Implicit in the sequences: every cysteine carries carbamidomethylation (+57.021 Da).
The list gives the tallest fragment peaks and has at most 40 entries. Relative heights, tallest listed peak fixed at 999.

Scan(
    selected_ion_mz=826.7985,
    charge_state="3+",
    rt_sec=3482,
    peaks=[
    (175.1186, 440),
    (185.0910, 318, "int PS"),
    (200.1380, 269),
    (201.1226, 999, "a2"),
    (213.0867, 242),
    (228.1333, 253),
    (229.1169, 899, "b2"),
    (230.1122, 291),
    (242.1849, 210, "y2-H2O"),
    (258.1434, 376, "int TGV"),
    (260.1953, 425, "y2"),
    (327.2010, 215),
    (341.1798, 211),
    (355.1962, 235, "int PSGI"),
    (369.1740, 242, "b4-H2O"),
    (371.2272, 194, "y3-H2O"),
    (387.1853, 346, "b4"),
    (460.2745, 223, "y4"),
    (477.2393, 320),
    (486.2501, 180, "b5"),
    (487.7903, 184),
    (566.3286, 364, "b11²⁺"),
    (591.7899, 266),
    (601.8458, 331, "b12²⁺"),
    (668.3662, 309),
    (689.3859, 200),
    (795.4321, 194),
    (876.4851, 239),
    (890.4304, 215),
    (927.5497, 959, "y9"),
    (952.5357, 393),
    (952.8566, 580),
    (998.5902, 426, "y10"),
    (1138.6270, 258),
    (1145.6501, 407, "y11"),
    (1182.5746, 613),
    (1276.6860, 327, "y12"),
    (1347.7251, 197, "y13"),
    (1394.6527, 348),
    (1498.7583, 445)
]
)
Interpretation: VETGVIKPGIHAMFAPSGIIAEIK, fairly high, 90%
PTMs: none
Mass error: +0.8 ppm
Share of listed intensity explained: 54%
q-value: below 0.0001
Protein match: Elongation factor 1 alpha (Q5EUA2)
Position in protein: 237-260
Species: Phaeodactylum tricornutum

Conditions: Sample organism: Phaeodactylum tricornutum. Experimental condition: material: cells. Digestion of the proteins employed trypsin. Analysis was carried out on Q Exactive Plus.